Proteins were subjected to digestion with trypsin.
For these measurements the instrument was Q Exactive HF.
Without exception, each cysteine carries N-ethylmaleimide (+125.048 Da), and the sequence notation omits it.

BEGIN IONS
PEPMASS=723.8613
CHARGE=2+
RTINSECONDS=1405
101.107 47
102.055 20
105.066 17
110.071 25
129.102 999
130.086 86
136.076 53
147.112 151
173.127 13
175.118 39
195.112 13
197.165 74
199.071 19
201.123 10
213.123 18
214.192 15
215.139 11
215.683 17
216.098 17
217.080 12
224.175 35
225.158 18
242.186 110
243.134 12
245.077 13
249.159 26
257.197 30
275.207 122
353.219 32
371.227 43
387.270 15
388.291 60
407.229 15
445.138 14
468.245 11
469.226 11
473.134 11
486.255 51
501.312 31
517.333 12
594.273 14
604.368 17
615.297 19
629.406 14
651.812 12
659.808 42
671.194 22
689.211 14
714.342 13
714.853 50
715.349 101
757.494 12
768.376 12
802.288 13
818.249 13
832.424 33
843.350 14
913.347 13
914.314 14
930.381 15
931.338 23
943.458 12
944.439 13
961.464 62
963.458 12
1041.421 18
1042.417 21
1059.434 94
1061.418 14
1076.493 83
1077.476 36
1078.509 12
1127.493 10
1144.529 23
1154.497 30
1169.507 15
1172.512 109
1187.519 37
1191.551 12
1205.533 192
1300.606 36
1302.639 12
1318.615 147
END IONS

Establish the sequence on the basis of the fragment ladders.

The precursor at m/z 723.8613, charge 2+, has a neutral mass of 1445.708 Da.

Here is the y series, read from the C-terminus and starting from water plus a proton (19.018):
y1 147.112: +128.094 = K
y2 275.207: +128.095 = K
y3 388.291: +113.084 = L/I
y4 517.333: +129.042 = E
y5 604.368: +87.035 = S
y6 832.424: +228.056 = C(+125.05)
y7 961.464: +129.040 = E
y8 1076.493: +115.029 = D
y9 1205.533: +129.040 = E
y10 1318.615: +113.082 = L/I
Remainder from the last y ion to MH+: 128.10 = K

Start at 1.007 (a proton) and follow the b series from the N-terminus:
b2 242.186: +241.179 = a mass that would fit K + L/I
b3 371.227: +129.041 = E
b4 486.255: +115.028 = D
b5 615.297: +129.042 = E
b6 843.350: +228.053 = C(+125.05)
b7 930.381: +87.031 = S
b8 1059.434: +129.053 = E
b9 1172.512: +113.078 = L/I
b10 1300.606: +128.094 = K
From the last b ion up to MH+ less water: 128.10 = K

The matched sequence, KLEDECSELKK, has a theoretical mass of 1445.707 Da. The ladders do not distinguish L from I.

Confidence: confident
Peak annotations:
101.107 → a1
102.055 → imm E
129.102 → y1-H2O
130.086 → y1-NH3
147.112 → y1
199.071 → int SE-H2O
214.192 → a2
215.139 → int LE-CO
217.080 → int SE
224.175 → b2-H2O
225.158 → b2-NH3
242.186 → b2
243.134 → int LE
245.077 → int ED
257.197 → y2-H2O
275.207 → y2
353.219 → b3-H2O
371.227 → b3
388.291 → y3
445.138 → int ECS
468.245 → b4-H2O
469.226 → b4-NH3
473.134 → int DEC
486.255 → b4
517.333 → y4
604.368 → y5
615.297 → b5
659.808 → y10++
714.853 → p-H2O++
715.349 → p-NH3++
832.424 → y6
843.350 → b6
930.381 → b7
943.458 → y7-H2O
944.439 → y7-NH3
961.464 → y7
1041.421 → b8-H2O
1042.417 → b8-H2O isotope
1059.434 → b8
1076.493 → y8
1154.497 → b9-H2O
1172.512 → b9
1187.519 → y9-H2O
1205.533 → y9
1300.606 → b10
1318.615 → y10